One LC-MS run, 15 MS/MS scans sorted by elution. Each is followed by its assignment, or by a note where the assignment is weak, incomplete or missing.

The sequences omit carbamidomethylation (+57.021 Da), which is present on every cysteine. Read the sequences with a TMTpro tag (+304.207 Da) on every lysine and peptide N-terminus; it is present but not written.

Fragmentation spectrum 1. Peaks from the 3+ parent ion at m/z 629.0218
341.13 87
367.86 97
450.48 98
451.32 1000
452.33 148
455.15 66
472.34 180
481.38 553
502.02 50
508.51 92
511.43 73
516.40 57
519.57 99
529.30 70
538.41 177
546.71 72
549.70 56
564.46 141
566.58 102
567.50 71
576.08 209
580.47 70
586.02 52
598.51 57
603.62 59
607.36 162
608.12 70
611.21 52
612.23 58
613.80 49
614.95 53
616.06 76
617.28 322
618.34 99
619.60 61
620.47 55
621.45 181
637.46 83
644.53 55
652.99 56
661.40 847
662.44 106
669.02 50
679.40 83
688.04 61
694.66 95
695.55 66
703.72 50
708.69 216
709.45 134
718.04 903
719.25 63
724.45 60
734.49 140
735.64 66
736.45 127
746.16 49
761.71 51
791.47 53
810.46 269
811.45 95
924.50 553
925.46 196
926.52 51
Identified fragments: {"451.32": "y1 +K", "564.46": "y2 +L", "621.45": "y3 +G", "736.45": "y4 +N[+0.9840]", "481.38": "y6²⁺ +PQ", "679.40": "b3 +NFL", "810.46": "b4 +M", "924.50": "b5 +N", "511.43": "b6²⁺ +P", "718.04": "b10²⁺", "538.41": "y7²⁺ or a2", "661.40": "b9²⁺ or b3-H2O", "452.33": "y1 isotope", "811.45": "b4 isotope", "925.46": "b5 isotope"}
Match: NFLMNPQN[+0.9840]GLK
How sure: highly likely, 95%
Monoisotopic mass: 1884.0424 Da

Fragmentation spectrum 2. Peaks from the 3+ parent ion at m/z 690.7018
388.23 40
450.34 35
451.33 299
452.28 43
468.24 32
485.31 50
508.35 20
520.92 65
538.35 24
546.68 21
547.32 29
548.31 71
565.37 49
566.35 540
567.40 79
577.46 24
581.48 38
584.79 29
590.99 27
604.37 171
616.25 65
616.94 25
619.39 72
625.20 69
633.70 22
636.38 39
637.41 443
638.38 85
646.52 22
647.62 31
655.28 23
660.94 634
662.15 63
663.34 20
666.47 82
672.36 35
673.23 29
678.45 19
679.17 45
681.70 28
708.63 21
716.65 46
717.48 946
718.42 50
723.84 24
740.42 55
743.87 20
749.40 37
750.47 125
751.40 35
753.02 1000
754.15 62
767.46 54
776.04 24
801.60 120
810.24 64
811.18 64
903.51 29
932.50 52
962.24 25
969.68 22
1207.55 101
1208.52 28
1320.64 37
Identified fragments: {"451.33": "y1 +K", "566.35": "y2 +D", "637.41": "y3 +A", "750.47": "y4 +L", "468.24": "b1 +Y", "581.48": "b2 +L", "932.50": "b5 +GYM", "1207.55": "b7 +CD", "604.37": "b7²⁺", "1320.64": "b8 +L", "660.94": "b8²⁺", "717.48": "b9²⁺ +L", "753.02": "b10²⁺ +A", "548.31": "y2-H2O", "619.39": "y3-H2O", "801.60": "b4 or b11-H2O²⁺", "452.28": "y1 isotope", "567.40": "y2 isotope", "751.40": "y4 isotope", "1208.52": "b7 isotope"}
Match: YLGYMCDLLADK
How sure: almost certain, 99%
Monoisotopic mass: 2069.0823 Da
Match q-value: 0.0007

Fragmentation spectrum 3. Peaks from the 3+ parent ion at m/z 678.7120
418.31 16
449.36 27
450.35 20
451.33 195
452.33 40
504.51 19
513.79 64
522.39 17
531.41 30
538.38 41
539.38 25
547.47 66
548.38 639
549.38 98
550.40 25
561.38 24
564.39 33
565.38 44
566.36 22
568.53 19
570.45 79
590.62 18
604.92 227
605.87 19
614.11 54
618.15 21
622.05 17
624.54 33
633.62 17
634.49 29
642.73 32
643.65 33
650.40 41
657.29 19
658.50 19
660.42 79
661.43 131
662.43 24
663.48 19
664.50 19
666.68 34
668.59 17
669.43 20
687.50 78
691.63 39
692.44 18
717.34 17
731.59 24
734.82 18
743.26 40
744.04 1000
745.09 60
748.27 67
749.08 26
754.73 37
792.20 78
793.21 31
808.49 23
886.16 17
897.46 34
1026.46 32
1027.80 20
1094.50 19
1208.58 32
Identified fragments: {"451.33": "y1 +K", "548.38": "y2 +P", "661.43": "y3 +I", "808.49": "y4 +F", "897.46": "b5", "1026.46": "b6 +E", "513.79": "b6²⁺", "570.45": "b7²⁺ +I", "687.50": "b9²⁺ +SF", "744.04": "b10²⁺ +I", "1208.58": "b8-H2O", "604.92": "b8-H2O²⁺", "452.33": "y1 isotope", "549.38": "y2 isotope"}
Match: SFDGWEISFIPK
How sure: almost certain, 99%
Monoisotopic mass: 2033.1119 Da
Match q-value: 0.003

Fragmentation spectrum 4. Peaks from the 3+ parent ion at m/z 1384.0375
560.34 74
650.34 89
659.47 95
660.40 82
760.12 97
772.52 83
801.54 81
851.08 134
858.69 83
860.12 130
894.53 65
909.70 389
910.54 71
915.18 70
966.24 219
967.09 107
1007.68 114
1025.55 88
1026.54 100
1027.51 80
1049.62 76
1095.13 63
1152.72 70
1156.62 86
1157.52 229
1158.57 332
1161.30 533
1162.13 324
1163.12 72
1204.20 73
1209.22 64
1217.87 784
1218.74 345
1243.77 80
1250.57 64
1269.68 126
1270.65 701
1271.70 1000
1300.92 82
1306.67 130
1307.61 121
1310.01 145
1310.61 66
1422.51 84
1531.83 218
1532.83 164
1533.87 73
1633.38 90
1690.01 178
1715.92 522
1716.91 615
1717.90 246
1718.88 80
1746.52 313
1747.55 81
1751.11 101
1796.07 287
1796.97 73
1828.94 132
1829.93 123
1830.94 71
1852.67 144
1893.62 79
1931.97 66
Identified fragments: {"560.34": "y5", "659.47": "y6 +V", "772.52": "y7 +I", "1250.57": "y11", "1716.91": "y16", "1751.11": "y33²⁺", "650.34": "b3 +VMD", "894.53": "b5 +ML", "1306.67": "b9", "760.12": "b11²⁺ +PD", "860.12": "b13²⁺ +TV", "909.70": "b14²⁺ +V", "966.24": "b15²⁺ +I", "1161.30": "b19²⁺", "1217.87": "b20²⁺ +L", "1310.01": "b22²⁺ +PS", "1422.51": "b24²⁺ +PQ", "1633.38": "b28²⁺", "1690.01": "b29²⁺ +L", "1746.52": "b30²⁺ +I", "1796.07": "b31²⁺ +V", "1852.67": "b32²⁺ +L", "1300.92": "b22-H2O²⁺", "1007.68": "y19-H2O²⁺ or b16-H2O²⁺", "1717.90": "y16 isotope"}
Match: VMDMLHSMGPDTVVITSSDLPSPQGSN[+0.9840]YLIVLGSQR
How sure: about even, 55%
Other possibilities: VMDMLHSMGPDTVVITSSDLPSPQ[+0.9840]GSNYLIVLGSQR (less likely, 10%)
Localization is not certain.

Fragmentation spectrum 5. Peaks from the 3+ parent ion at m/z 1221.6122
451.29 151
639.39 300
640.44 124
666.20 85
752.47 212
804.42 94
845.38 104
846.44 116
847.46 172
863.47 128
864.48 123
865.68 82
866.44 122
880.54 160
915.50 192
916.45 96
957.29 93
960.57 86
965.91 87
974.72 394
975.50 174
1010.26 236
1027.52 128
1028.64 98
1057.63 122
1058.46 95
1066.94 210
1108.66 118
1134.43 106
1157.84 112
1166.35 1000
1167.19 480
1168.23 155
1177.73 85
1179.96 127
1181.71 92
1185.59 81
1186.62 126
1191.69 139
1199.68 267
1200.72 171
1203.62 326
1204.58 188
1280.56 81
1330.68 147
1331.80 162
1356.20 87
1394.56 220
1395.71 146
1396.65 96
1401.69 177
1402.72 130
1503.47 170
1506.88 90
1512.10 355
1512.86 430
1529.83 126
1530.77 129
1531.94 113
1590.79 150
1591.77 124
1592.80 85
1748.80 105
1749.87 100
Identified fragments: {"451.29": "y1 +K", "639.39": "y3 +GM", "752.47": "y4 +I", "880.54": "y5 +Q", "1027.52": "y6 +F", "1199.68": "y8 +N[+0.9840]G", "1330.68": "y9 +M", "1401.69": "y10 +A", "1529.83": "y11 +Q", "957.29": "y15²⁺", "1134.43": "y19²⁺", "915.50": "b5", "1280.56": "b8 +SYD", "1394.56": "b9 +N", "1590.79": "b11 +PV", "1748.80": "b13 +SA", "974.72": "b15²⁺ +QA", "1010.26": "b16²⁺ +A", "1166.35": "b19²⁺ +IQA", "1512.10": "b25²⁺", "863.47": "y5-NH3", "1057.63": "b17-H2O²⁺", "640.44": "y3 isotope", "916.45": "b5 isotope", "1028.64": "y6 isotope", "1200.72": "y8 isotope", "1395.71": "b9 isotope", "1402.72": "y10 isotope", "1530.77": "y11 isotope", "1591.77": "b11 isotope", "1749.87": "b13 isotope"}
Match: CFGFVSYDNPVSAQAAIQAMN[+0.9840]GFQIGMK selected as M+2
How sure: highly likely, 90%
Monoisotopic mass: 3659.8072 Da

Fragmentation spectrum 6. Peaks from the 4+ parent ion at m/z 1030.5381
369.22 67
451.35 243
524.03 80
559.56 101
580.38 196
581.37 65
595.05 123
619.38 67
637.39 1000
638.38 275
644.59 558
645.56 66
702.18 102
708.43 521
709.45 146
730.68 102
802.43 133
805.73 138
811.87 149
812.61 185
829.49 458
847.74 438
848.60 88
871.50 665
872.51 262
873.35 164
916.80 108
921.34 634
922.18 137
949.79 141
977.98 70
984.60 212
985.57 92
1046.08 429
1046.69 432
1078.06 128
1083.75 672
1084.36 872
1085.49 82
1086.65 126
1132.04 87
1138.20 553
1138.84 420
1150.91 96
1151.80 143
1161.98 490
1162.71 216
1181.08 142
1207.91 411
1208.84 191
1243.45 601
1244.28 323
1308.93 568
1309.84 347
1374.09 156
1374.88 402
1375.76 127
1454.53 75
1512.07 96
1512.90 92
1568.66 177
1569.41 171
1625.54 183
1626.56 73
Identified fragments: {"451.35": "y1 +K", "580.38": "y2 +E", "637.39": "y3 +G", "708.43": "y4 +A", "871.50": "y5 +Y", "984.60": "y6 +I", "369.22": "b1²⁺ +K", "1046.69": "b4 +PVI", "524.03": "b4²⁺", "559.56": "b5²⁺ +A", "595.05": "b6²⁺ +A", "644.59": "b7²⁺ +V", "702.18": "b8²⁺ +N[+0.9840]", "730.68": "b9²⁺ +G", "811.87": "b10²⁺ +Y", "847.74": "b11²⁺ +A", "921.34": "b12²⁺ +F", "949.79": "b13²⁺ +G", "977.98": "b14²⁺ +G", "1086.65": "b16²⁺ +GC", "1207.91": "b18²⁺ +EL", "1243.45": "b19²⁺ +A", "1308.93": "b20²⁺ +M", "1374.09": "b21²⁺ +M", "1454.53": "b22²⁺ +C", "1512.07": "b23²⁺ +D", "1568.66": "b24²⁺ +I", "619.38": "y3-H2O", "1078.06": "b16-NH3²⁺ or b16-H2O²⁺", "581.37": "y2 isotope", "638.38": "y3 isotope", "709.45": "y4 isotope", "872.51": "y5 isotope", "985.57": "y6 isotope"}
Match: KPVIAAVN[+0.9840]GYAFGGGCELAMMCDIIYAGEK
How sure: highly likely, 90%
Monoisotopic mass: 4118.1171 Da
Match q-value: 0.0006

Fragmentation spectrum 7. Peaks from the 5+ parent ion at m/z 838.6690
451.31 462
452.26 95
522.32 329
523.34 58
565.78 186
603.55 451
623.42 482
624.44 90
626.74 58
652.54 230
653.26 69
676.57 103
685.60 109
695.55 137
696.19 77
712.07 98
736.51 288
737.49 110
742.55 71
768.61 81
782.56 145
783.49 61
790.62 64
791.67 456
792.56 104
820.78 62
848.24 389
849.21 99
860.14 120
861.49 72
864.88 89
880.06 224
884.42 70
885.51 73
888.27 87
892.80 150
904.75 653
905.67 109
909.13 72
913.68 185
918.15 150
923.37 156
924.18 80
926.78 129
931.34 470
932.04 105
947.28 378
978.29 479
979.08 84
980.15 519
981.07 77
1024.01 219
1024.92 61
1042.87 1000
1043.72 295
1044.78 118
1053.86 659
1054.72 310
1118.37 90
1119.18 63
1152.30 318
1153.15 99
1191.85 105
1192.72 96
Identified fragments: {"451.31": "y1 +K", "522.32": "y2 +A", "623.42": "y3 +T", "736.51": "y4 +I", "676.57": "y10²⁺", "712.07": "y11²⁺ +A", "768.61": "y12²⁺ +L", "1053.86": "y18²⁺", "1118.37": "y19²⁺ +E", "1191.85": "y20²⁺ +F", "861.49": "b6", "791.67": "b13²⁺", "848.24": "b14²⁺ +L", "904.75": "b15²⁺ +L", "978.29": "b16²⁺ +F", "1042.87": "b17²⁺ +E", "452.26": "y1 isotope", "523.34": "y2 isotope", "624.44": "y3 isotope", "737.49": "y4 isotope"}
Match: GITSVVPSHQATVLLFEPSN[+0.9840]GTLLAVMDGNVITAK
How sure: more likely than not, 65%

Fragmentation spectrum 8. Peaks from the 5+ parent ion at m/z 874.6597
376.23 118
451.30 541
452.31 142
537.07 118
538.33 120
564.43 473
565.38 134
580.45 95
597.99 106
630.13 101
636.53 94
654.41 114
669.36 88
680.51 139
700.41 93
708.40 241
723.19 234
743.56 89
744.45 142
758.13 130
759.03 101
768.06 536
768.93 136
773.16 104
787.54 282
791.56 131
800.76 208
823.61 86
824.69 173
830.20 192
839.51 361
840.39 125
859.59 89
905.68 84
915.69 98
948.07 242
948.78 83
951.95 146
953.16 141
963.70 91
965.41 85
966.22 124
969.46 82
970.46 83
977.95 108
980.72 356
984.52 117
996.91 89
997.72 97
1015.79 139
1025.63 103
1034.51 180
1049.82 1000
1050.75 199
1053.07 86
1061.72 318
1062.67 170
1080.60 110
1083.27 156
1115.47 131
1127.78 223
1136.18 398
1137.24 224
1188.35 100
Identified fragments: {"451.30": "y1 +K", "564.43": "y2 +I", "791.56": "y4 +NL", "723.19": "y10²⁺", "1049.82": "y17²⁺", "1115.47": "y18²⁺ +M", "376.23": "b1 +A", "787.54": "b5", "839.51": "b14²⁺", "996.91": "b18²⁺", "1136.18": "b20²⁺ +FM", "1061.72": "b19-H2O²⁺", "452.31": "y1 isotope", "565.38": "y2 isotope"}
Match: APISNPGMSEAGNFGGNSFMPAN[+0.9840]GLTVAQNQVLNLIK selected as M+1
How sure: about even, 45%
Other possibilities: APISNPGMSEAGNFGGNSFMPANGLTVAQN[+0.9840]QVLNLIK selected as M+1 (less likely, 20%); APISNPGMSEAGNFGGNSFMPANGLTVAQNQVLN[+0.9840]LIK selected as M+1 (less likely, 10%); APISNPGMSEAGNFGGNSFMPANGLTVAQNQ[+0.9840]VLNLIK selected as M+1 (less likely, 5%)

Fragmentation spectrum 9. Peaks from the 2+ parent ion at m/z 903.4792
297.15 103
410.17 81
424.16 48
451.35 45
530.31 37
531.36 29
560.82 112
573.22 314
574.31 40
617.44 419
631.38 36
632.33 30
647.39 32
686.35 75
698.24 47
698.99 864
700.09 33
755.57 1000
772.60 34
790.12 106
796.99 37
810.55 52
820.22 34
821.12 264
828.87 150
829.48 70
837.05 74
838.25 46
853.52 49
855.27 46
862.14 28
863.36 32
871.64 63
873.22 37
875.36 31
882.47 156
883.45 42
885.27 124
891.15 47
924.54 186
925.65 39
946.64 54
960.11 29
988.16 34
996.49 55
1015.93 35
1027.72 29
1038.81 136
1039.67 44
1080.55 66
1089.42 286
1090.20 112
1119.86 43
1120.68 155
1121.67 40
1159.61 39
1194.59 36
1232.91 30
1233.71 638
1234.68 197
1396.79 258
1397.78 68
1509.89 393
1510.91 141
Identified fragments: {"297.15": "y2 +M[+15.9949]M", "410.17": "y3 +I", "573.22": "y4 +Y", "686.35": "y5 +I", "882.47": "y7 +PV", "996.49": "y8 +N", "1159.61": "y9 +Y", "647.39": "b4", "810.55": "b5 +Y", "924.54": "b6 +N", "1120.68": "b8 +PV", "1233.71": "b9 +I", "1396.79": "b10 +Y", "1509.89": "b11 +I", "574.31": "y4 isotope", "883.45": "y7 isotope", "925.65": "b6 isotope", "1121.67": "b8 isotope", "1234.68": "b9 isotope", "1510.91": "b11 isotope"}
Match: SAAIYNPVIYIM[+15.9949]M
How sure: more likely than not, 80%
Other possibilities: SAAIYNPVIYIMM[+15.9949] (less likely, 20%)
Localization is not certain.

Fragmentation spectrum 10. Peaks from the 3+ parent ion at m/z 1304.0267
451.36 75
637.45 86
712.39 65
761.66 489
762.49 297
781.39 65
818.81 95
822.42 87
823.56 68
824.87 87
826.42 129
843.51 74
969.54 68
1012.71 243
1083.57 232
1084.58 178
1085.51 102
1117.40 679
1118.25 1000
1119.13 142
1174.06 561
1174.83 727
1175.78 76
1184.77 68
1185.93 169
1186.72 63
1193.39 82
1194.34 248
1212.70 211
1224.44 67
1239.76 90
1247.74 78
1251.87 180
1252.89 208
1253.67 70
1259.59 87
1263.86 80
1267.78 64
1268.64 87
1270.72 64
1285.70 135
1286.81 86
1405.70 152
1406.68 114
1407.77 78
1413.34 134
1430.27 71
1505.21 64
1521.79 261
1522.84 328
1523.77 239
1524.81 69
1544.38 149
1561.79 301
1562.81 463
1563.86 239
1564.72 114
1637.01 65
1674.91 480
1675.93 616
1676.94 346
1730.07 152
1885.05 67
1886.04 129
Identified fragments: {"451.36": "y1 +K", "637.45": "y2 +W", "822.42": "y4 +GQ", "969.54": "y5 +M[+15.9949]", "1083.57": "y6 +N", "1521.79": "y10", "761.66": "y10²⁺", "1117.40": "y16²⁺", "1174.06": "y17²⁺ +L", "1251.87": "y19²⁺ +GV", "1637.01": "y26²⁺", "1405.70": "b10", "1561.79": "b12 +GV", "781.39": "b12²⁺", "1674.91": "b13 +L", "1885.05": "b15 +PL", "1184.77": "b19-H2O²⁺", "1562.81": "b26-H2O²⁺", "1084.58": "y6 isotope", "1675.93": "b13 isotope"}
Match: QDSLSSQNQLGVLPLSWDIPELVNM[+15.9949]GQWK selected as M+3
How sure: highly likely, 85%
Monoisotopic mass: 3906.0483 Da

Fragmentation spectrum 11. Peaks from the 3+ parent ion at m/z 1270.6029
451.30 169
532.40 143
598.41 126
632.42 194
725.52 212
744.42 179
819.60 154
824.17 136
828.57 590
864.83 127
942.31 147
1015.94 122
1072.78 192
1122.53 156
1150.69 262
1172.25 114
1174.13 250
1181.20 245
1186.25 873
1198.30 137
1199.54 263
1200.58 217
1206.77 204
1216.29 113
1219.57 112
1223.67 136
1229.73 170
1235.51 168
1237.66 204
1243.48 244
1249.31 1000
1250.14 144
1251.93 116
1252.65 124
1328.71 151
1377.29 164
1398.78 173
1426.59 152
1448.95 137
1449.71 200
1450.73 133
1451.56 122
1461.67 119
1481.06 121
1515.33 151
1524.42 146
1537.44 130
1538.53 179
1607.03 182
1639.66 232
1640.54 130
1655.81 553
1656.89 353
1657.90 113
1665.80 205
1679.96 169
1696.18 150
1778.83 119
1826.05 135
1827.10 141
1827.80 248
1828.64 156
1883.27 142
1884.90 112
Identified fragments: {"451.30": "y1 +K", "598.41": "y2 +F", "1122.53": "y6", "1398.78": "y8 +FE", "1655.81": "y10 +PC", "828.57": "y10²⁺", "942.31": "y12²⁺ +NN", "1015.94": "y13²⁺ +F", "1072.78": "y14²⁺ +I", "1639.66": "y23²⁺", "1696.18": "y24²⁺ +L", "532.40": "b2 +NL", "744.42": "b4 +PD", "1150.69": "b7 +MM[+15.9949]Q", "1449.71": "b9 +LW", "725.52": "b9²⁺", "1665.80": "b11 +SE", "1778.83": "b12 +I", "1679.96": "b24²⁺", "1450.73": "b9 isotope", "1656.89": "y10 isotope"}
Match: NLPDMM[+15.9949]QLWSEIFNNPCFEEEEHFK selected as M+1
How sure: less likely, 35%
Other possibilities: NLPDM[+15.9949]MQLWSEIFNN[+0.9840]PCFEEEEHFK (less likely, 25%); NLPDMM[+15.9949]QLWSEIFNN[+0.9840]PCFEEEEHFK (less likely, 20%)

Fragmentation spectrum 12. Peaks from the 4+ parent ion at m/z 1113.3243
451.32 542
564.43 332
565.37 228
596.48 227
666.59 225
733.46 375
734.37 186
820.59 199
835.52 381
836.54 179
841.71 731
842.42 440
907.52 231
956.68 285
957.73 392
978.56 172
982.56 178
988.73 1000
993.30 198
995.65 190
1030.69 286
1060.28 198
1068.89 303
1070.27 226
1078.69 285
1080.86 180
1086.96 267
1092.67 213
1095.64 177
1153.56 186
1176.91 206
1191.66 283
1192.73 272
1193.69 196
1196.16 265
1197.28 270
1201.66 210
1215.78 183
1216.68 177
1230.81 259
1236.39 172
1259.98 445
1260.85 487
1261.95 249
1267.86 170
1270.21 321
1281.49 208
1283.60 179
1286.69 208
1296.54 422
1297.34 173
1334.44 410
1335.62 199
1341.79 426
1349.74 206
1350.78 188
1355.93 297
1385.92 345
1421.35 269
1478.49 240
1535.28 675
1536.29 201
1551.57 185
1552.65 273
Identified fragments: {"451.32": "y1 +K", "564.43": "y2 +I", "835.52": "y5 +GDV", "1078.69": "y8 +TAA", "956.68": "y16²⁺", "1086.96": "y18²⁺ +LF", "1259.98": "y22²⁺", "733.46": "b4", "1092.67": "b7 +PFD", "1191.66": "b8 +V", "1349.74": "b10 +SA", "1196.16": "b20²⁺", "1260.85": "b21-H2O²⁺", "734.37": "b4 isotope", "836.54": "y5 isotope", "1350.78": "b10 isotope"}
Match: ATQQPFDVSAFNASYSDSGLFGIYTISQATAAGDVIK selected as M+1
How sure: highly likely, 85%
Monoisotopic mass: 4448.2673 Da

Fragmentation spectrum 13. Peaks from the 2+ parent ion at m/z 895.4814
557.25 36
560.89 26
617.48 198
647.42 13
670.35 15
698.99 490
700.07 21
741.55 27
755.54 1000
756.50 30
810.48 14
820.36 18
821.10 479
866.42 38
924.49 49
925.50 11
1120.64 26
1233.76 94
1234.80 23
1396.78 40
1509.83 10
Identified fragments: {"557.25": "y4", "670.35": "y5 +I", "866.42": "y7 +PV", "647.42": "b4", "810.48": "b5 +Y", "924.49": "b6 +N", "1120.64": "b8 +PV", "1233.76": "b9 +I", "617.48": "b9²⁺", "1396.78": "b10 +Y", "1509.83": "b11 +I", "925.50": "b6 isotope", "1234.80": "b9 isotope"}
Match: SAAIYNPVIYIMM
How sure: highly likely, 90%
Monoisotopic mass: 1788.9479 Da
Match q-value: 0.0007

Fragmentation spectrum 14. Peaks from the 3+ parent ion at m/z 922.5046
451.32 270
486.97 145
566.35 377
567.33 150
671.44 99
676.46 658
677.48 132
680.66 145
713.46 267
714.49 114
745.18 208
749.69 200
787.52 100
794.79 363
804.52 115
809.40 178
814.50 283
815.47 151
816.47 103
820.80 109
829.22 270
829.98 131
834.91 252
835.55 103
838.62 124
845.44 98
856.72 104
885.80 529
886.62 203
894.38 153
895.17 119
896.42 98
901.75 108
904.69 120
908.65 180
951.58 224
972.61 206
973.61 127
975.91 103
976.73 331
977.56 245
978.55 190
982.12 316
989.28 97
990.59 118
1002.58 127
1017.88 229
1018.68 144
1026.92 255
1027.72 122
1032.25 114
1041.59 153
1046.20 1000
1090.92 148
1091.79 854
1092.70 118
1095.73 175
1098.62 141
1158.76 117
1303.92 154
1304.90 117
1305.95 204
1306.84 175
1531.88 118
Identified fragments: {"451.32": "y1 +K", "566.35": "y2 +D", "713.46": "y3 +F", "814.50": "y4 +T", "977.56": "y5 +Y", "794.79": "b12²⁺", "838.62": "b13²⁺ +S", "976.73": "b15²⁺ +LY", "908.65": "y13-H2O²⁺", "1091.79": "b17-H2O²⁺", "567.33": "y2 isotope", "815.47": "y4 isotope", "978.55": "y5 isotope"}
Match: WAGLSIGQ[+0.9840]EIEVSLYTFDK
How sure: less likely, 35%
Other possibilities: WAGLSIGQEIEVSLYTFDK selected as M+1 (less likely, 25%)
Either deamidation, or the instrument picked a heavier isotope.

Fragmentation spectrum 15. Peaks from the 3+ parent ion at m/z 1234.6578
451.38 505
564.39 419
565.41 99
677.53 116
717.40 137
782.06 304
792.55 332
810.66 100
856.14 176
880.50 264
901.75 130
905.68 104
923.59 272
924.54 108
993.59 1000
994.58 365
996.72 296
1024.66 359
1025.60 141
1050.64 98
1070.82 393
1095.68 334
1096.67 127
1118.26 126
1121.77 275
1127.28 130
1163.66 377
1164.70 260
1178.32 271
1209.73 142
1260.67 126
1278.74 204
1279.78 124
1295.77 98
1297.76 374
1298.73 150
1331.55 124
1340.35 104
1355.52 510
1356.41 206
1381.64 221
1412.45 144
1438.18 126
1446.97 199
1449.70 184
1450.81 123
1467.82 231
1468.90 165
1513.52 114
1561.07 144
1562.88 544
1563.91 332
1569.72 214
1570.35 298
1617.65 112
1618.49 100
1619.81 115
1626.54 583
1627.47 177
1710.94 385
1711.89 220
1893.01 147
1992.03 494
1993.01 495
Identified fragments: {"451.38": "y1 +K", "564.39": "y2 +I", "677.53": "y3 +I", "792.55": "y4 +D", "923.59": "y5 +M", "1024.66": "y6 +T", "1095.68": "y7 +A", "1297.76": "y9 +AM", "1467.82": "y11 +GL", "1710.94": "y14 +N[+0.9840]GA", "856.14": "y14²⁺", "905.68": "y15²⁺ +V", "1070.82": "y18²⁺ +GCL", "1127.28": "y19²⁺ +I", "1355.52": "y24²⁺", "717.40": "b4", "880.50": "b5 +Y", "993.59": "b6 +I", "1050.64": "b7 +G", "1163.66": "b8 +L", "1278.74": "b9 +D", "1449.70": "b11 +GN", "1562.88": "b12 +I", "782.06": "b12²⁺", "1619.81": "b13 +G", "810.66": "b13²⁺", "1893.01": "b15 +CL", "1992.03": "b16 +V", "996.72": "b16²⁺", "1513.52": "b27²⁺", "1569.72": "b28²⁺ +I", "1626.54": "b29²⁺ +I", "1209.73": "y8-NH3", "1260.67": "b9-H2O", "1446.97": "b26-H2O²⁺", "1561.07": "b28-H2O²⁺", "1118.26": "b19²⁺ or y19-H2O²⁺", "565.41": "y2 isotope", "924.54": "y5 isotope", "994.58": "b6 isotope", "1025.60": "y6 isotope", "1096.67": "y7 isotope", "1164.70": "b8 isotope", "1298.73": "y9 isotope", "1468.90": "y11 isotope", "1563.91": "b12 isotope", "1711.89": "y14 isotope", "1993.01": "b16 isotope"}
Match: ANLNYIGLDGNIGCLVN[+0.9840]GAGLAMATMDIIK
How sure: highly likely, 90%
Monoisotopic mass: 3700.9488 Da
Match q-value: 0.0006

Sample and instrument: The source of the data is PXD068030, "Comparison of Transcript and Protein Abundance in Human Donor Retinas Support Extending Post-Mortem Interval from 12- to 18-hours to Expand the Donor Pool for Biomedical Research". organism=Homo sapiens. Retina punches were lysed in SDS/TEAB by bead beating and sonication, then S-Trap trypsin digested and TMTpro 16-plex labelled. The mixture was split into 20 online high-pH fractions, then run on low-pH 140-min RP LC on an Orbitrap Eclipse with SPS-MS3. Recorded for this sample: material: retina (macular punch inferior to fovea); mixed in multiplex: post-mortem interval 12 h and 18 h, 7 donors; fraction: high pH fraction 32% acetonitrile. The digesting enzyme was trypsin. Instrument and fragmentation method: Orbitrap Eclipse, CID. Fragment m/z values are accurate only to about 0.5.